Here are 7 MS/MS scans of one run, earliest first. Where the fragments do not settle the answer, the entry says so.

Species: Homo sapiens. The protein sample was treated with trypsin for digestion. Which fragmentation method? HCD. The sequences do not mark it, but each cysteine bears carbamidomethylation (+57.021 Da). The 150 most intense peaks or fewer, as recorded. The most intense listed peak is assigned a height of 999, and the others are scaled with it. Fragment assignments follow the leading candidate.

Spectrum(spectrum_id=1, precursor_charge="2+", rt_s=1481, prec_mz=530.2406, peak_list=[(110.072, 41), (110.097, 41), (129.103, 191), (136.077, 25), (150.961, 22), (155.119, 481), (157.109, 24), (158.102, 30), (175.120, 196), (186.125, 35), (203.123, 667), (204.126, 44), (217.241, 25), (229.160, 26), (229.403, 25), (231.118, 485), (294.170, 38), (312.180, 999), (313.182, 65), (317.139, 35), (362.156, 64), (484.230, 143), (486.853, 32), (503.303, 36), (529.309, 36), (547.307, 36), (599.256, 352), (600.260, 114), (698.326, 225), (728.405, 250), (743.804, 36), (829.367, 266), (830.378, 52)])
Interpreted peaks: y1+ +R at 175.120, y2+ +H at 312.180, y4+ +GD at 484.230, y5+ +N[Deamidated] at 599.256, y6+ +V at 698.326, y7+ +M at 829.367, b2+ +VM at 231.118, b3+ +M at 362.156, y1-H2O+ at 157.109, y2-H2O+ at 294.170, a2+ at 203.123, Imm-H at 110.072, a2+ 13C at 204.126, y2+ 13C at 313.182, y5+ 13C at 600.260, y7+ 13C at 830.378
Candidate: VMMVN[Deamidated]GDHR
How sure: 0.99
Calculated monoisotopic mass: 1058.4637 Da; Cleavages seen: 6 of 8

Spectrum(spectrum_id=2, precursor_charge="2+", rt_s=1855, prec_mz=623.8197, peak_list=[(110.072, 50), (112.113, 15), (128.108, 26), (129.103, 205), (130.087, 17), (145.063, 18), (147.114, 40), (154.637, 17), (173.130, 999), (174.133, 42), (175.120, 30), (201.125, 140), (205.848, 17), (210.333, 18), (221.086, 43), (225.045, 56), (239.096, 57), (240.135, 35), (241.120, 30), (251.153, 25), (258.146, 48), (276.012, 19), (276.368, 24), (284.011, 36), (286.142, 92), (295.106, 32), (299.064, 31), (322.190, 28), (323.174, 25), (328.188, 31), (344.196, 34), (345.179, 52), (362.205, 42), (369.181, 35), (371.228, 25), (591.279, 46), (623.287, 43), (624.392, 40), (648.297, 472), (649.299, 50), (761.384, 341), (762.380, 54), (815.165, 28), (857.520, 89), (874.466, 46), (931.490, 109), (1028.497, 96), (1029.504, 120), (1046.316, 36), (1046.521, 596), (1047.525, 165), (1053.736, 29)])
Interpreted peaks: y1+ +K at 147.114, y3+ +QS at 362.205, y5+ +ND at 591.279, y6+ +G at 648.297, y7+ +L at 761.384, y8+ +L at 874.466, y9+ +G at 931.490, y10+ +N[Deamidated] at 1046.521, b2+ +TV at 201.125, y1-H2O+ at 129.103, y1-NH3+ at 130.087, y3-H2O+ at 344.196, y3-NH3+ at 345.179, y10-H2O+ at 1028.497, y10-NH3+ at 1029.504, a2+ at 173.130, int. N[Deamidated]GL at 286.142, a2+ 13C at 174.133, y6+ 13C at 649.299, y10+ 13C at 1047.525
Candidate: TVN[Deamidated]GLLGNDQSK
How sure: 0.99
Calculated monoisotopic mass: 1245.6201 Da; Cleavages seen: 8 of 11

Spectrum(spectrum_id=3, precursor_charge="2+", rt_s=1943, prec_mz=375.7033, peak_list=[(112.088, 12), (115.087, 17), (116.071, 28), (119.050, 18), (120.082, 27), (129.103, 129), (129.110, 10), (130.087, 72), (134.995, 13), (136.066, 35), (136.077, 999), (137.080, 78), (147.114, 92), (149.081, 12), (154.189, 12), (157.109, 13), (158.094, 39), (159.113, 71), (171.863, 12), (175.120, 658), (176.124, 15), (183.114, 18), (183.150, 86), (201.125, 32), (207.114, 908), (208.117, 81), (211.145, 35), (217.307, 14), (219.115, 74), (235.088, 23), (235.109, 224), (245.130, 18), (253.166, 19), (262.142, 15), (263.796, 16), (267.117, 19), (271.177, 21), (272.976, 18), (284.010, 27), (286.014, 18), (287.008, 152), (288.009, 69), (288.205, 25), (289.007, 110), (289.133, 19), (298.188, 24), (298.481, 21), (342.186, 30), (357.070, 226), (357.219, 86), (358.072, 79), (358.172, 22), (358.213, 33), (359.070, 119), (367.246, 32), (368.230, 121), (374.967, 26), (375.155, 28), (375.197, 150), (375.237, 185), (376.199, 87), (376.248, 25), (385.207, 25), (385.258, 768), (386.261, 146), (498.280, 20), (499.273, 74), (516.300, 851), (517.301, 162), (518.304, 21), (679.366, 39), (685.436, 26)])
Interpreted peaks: y1+ +R at 175.120, y2+ +L at 288.205, y3+ +P at 385.258, y4+ +M at 516.300, y5+ +Y at 679.366, b2+ +AY at 235.109, y1-H2O+ at 157.109, y1-NH3+ at 158.094, y2-NH3+ at 271.177, y3-H2O+ at 367.246, y3-NH3+ at 368.230, y4-NH3+ at 499.273, a2+ at 207.114, int. PL-CO at 183.150, int. PL at 211.145, int. MPL at 342.186, Imm-R-NH3 at 112.088, Imm-Y at 136.077, Imm-Y 13C at 137.080, y1+ 13C at 176.124, a2+ 13C at 208.117, y3+ 13C at 386.261, y4+ 13C at 517.301, y4+ 13C2 at 518.304
Candidate: AYMPLR
How sure: 0.95
Calculated monoisotopic mass: 749.3894 Da; Cleavages seen: 5 of 5

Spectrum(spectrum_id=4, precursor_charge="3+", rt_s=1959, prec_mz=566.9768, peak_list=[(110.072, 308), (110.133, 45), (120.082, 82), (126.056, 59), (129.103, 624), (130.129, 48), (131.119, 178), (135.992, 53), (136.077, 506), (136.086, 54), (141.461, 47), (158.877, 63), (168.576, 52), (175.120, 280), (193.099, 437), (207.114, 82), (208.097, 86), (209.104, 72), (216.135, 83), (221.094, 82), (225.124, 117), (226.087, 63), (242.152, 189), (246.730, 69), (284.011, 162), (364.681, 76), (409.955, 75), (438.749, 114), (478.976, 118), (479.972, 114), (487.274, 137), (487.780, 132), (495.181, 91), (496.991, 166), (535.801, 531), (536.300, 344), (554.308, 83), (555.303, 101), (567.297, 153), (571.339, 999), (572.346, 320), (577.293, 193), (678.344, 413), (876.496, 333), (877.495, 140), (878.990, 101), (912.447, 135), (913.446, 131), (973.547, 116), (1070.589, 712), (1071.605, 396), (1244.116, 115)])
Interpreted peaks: y1+ +R at 175.120, y4+ +PLW at 571.339, y7+ +PAH at 876.496, y7++ at 438.749, y8+ +P at 973.547, y8++ at 487.274, y9+ +P at 1070.589, y9++ at 535.801, b2+ +LQ at 242.152, y4-NH3+ at 554.308, b2-NH3+ at 225.124, int. AH at 209.104, int. SK at 216.135, Imm-H at 110.072, y8++ 13C at 487.780, y9++ 13C at 536.300, y4+ 13C at 572.346, y7+ 13C at 877.495
Candidate: LQGDSKPPPAHPLWR
How sure: 0.90
Calculated monoisotopic mass: 1697.9002 Da; Cleavages seen: 6 of 14

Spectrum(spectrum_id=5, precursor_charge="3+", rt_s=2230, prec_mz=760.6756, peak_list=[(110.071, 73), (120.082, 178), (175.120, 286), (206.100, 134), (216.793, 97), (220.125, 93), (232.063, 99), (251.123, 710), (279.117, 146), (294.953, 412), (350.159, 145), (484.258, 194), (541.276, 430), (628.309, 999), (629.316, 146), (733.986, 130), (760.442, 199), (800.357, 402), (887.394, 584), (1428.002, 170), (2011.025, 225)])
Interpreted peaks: y1+ +R at 175.120, y4+ +PPD at 484.258, y5+ +G at 541.276, y6+ +S at 628.309, y8+ +GD at 800.357, y9+ +S at 887.394, b2+ +MF at 279.117, b3+ +A at 350.159, a2+ at 251.123, Imm-H at 110.071, Imm-F at 120.082, y6+ 13C at 629.316
Candidate: MFASFHPSASTAGTSGDSGPPDR
How sure: 0.90
Calculated monoisotopic mass: 2278.9913 Da; Cleavages seen: 8 of 22

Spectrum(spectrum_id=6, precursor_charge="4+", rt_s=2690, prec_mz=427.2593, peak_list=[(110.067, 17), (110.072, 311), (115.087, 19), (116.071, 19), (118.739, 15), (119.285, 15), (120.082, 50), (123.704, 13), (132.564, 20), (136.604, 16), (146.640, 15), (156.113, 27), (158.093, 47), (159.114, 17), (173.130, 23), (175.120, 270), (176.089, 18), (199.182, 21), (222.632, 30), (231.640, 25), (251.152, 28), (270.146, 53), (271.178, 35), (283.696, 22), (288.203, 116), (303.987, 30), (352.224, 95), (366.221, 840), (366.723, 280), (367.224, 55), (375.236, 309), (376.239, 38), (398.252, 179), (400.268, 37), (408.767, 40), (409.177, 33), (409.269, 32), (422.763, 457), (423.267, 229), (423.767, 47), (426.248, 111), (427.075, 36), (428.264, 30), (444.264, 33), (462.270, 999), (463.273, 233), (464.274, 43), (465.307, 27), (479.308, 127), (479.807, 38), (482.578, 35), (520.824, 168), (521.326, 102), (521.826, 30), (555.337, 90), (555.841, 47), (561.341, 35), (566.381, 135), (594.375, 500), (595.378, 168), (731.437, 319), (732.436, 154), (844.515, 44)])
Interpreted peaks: y1+ +R at 175.120, y2+ +L at 288.203, y3+ +S at 375.236, y4+ +S at 462.270, y4++ at 231.640, y5+ +V at 561.341, b3+ +RIQ at 398.252, b5+ +PV at 594.375, b6+ +H at 731.437, b6++ at 366.221, b7+ +I at 844.515, b7++ at 422.763, b8++ +L at 479.308, y1-NH3+ at 158.093, y2-NH3+ at 271.178, y4-H2O+ at 444.264, y4-H2O++ at 222.632, b9-H2O++ at 520.824, a5+ at 566.381, int. HI at 251.152, Imm-H at 110.072, b6++ 13C at 366.723, b6++ 13C2 at 367.224, y3+ 13C at 376.239, b7++ 13C at 423.267, b7++ 13C2 at 423.767, y4+ 13C at 463.273, y4+ 13C2 at 464.274, b8++ 13C at 479.807, b9-H2O++ 13C at 521.326, b9-H2O++ 13C2 at 521.826, b5+ 13C at 595.378, b6+ 13C at 732.436
Candidate: RIQPVHILTSVSSLR
How sure: 0.99
Calculated monoisotopic mass: 1704.9999 Da; Cleavages seen: 10 of 14

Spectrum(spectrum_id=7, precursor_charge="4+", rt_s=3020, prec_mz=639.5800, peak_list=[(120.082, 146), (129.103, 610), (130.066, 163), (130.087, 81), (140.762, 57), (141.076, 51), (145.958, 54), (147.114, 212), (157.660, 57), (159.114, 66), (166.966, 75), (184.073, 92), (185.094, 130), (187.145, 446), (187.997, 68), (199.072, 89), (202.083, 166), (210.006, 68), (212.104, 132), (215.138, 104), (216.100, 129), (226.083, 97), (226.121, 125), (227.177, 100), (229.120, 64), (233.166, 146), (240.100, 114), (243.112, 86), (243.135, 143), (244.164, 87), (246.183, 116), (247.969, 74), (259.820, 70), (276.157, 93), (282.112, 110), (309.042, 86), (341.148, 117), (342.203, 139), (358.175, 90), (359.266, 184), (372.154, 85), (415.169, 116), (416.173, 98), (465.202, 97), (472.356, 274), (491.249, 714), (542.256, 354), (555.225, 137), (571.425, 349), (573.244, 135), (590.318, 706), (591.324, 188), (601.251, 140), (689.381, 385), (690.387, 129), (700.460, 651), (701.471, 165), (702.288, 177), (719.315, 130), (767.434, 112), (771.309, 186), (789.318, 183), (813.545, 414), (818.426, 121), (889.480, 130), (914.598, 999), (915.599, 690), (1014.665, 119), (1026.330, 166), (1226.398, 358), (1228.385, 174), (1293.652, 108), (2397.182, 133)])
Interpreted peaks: y1+ +K at 147.114, y2+ +V at 246.183, y3+ +L at 359.266, y4+ +L at 472.356, y5+ +V at 571.425, y6+ +E at 700.460, y7+ +L at 813.545, y8+ +T at 914.598, b3+ +NDK at 358.175, b5+ +PS at 542.256, y1-H2O+ at 129.103, y1-NH3+ at 130.087, b3-NH3+ at 341.148, b13-H2O++ at 719.315, a2+ at 202.083, int. LEV at 342.203, int. EQN at 372.154, y8+ 13C at 915.599
Candidate: NDKPSPNSEN[Deamidated]EQNSVTLEVLLVK
How sure: 0.25
Other possibilities: NDKPSPNSENEQN[Deamidated]SVTLEVLLVK (0.25); NDKPSPN[Deamidated]SENEQNSVTLEVLLVK (0.20); NDKPSPNSENEQ[Deamidated]NSVTLEVLLVK (0.15)
Positional isomers that this scan does not fully resolve.